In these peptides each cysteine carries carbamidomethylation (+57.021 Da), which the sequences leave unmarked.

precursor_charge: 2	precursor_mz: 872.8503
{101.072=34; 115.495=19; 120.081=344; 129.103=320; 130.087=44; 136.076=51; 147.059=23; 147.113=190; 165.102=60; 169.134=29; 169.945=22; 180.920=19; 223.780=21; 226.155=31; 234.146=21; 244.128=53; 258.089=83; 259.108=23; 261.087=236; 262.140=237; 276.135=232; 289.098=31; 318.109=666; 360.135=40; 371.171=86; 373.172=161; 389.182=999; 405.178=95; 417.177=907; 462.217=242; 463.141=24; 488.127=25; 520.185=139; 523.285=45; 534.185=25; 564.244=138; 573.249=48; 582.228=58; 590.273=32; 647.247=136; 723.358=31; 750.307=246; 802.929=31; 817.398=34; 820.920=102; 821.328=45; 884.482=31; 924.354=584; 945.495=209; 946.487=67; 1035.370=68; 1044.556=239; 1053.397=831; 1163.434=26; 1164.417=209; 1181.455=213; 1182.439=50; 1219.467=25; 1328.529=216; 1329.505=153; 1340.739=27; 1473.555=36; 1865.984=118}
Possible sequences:
  DVGGSM[+15.9949]GCSYNDDVPR	tentative
Measured neutral mass: 1743.686 Da
Matched peaks: immonium Y = 136.076, a3 = 244.128, y11 = 1329.505, b14 = 1473.555

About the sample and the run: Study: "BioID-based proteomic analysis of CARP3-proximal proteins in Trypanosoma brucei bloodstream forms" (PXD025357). Sample species: Trypanosoma brucei. Conditions of this sample: material: cells; time: bloodstream form. Enzymatic digestion was performed using trypsin. The peptides were measured on Q Exactive. These are deconvoluted peaks, so an ion of higher charge, the precursor included, can appear at its 1+ m/z.